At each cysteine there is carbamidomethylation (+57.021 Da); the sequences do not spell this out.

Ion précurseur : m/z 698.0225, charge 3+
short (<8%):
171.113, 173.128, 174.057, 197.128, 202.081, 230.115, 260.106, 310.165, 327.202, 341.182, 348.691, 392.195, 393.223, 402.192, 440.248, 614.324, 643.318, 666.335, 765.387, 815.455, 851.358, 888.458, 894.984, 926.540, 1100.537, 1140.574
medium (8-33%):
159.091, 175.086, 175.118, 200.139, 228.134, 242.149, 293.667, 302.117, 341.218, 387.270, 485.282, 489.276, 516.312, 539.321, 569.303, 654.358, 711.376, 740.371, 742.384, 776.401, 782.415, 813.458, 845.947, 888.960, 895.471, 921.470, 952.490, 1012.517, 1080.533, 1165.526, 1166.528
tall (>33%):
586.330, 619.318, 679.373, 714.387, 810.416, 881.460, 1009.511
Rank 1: VSGPVVVADGMAGAAMYELVR - 99%
Bond coverage: 12 of 20
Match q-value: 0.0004
Observed mass: 2091.046 Da
What each peak is: b10 (881.460), y9 (1009.511), y5 (679.373), y6 (810.416), y1 (175.118), y10 (1080.533), y8 (952.490), y4 (516.312), b6 (539.321), b11 (1012.517), y3 (387.270), GMA internal (260.106), b5 (440.248), b4 (341.182), b13 (1140.574)

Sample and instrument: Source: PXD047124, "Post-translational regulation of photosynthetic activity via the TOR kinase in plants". Sampled organism(s): Nicotiana benthamiana. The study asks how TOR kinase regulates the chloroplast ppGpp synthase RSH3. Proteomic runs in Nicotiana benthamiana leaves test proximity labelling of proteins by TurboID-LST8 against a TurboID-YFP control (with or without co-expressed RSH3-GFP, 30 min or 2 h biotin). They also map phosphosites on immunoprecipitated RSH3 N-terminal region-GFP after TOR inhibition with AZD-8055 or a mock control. Experimental condition: material: leaf; treatment: AZD-8055 (TOR inhibitor); dose: 10 µM. Protein cleavage by trypsin. Spectra were recorded on Q Exactive using HCD fragmentation.